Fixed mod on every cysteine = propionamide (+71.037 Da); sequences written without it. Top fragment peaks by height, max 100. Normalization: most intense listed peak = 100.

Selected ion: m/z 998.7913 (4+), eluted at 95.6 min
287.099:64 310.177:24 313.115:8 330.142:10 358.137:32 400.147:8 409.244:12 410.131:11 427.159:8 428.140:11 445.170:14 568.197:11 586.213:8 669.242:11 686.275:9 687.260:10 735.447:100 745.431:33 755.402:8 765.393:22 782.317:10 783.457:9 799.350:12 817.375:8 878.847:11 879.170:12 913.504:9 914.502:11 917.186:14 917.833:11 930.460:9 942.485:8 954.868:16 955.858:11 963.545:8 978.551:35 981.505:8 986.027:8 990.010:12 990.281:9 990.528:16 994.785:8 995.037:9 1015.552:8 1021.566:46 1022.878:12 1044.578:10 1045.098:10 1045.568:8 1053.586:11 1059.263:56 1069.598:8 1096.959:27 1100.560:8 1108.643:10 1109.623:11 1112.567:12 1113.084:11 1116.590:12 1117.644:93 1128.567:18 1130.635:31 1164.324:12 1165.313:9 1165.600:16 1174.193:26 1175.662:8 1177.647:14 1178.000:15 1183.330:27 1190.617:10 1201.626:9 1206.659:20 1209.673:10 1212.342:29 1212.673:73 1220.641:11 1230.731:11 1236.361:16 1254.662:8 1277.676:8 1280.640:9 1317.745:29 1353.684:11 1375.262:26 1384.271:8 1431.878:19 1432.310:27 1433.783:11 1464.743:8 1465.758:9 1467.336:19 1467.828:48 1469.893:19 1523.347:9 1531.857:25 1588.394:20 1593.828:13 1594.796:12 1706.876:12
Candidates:
* DGNASGTTLLEALDCILPPTRPTDKPLRLPLQDVYK	firm, 98%
Theoretical neutral mass: 3991.1089 Da; Intensity explained: 62%; Backbone bonds with an ion: 18 of 35; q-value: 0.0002; Precursor neutral mass: 3991.136 Da
Peak identities:
y12^2: 735.447
y19^2: 1117.644
y32^3 isotope: 1212.673
b3: 287.099
y27^3: 1059.263
y25^2 isotope: 1467.828
y26^3: 1021.566
y25^3: 978.551
y19^3: 745.431
b4: 358.137
y29^3: 1130.635
y32^3: 1212.342
y22^2: 1317.745
y28^3: 1096.959
y31^3: 1183.330
y23^2: 1375.262
y20^2: 1174.193
y26^2: 1531.857
y2: 310.177
y27^2: 1588.394
y12: 1469.893
y25^2: 1467.336
y24^3: 954.868
b5: 445.170
y23^3: 917.186
b9-H2O: 799.350
y30^3: 1164.324
y3: 409.244
y22^3: 878.847
y21^2: 1230.731
b5-NH3: 428.140
y19-H2O^2: 1108.643
a4: 330.142
b8-NH3: 687.260
b8-H2O: 686.275
y26-NH3^2: 1523.347
b10: 930.460
b5-H2O: 427.159
b7-NH3: 586.213
b9: 817.375

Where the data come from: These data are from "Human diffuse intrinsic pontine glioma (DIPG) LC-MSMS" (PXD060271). The sample was prepared from Homo sapiens. The proteins were cleaved with trypsin. Spectra were recorded on Q Exactive HF using HCD fragmentation.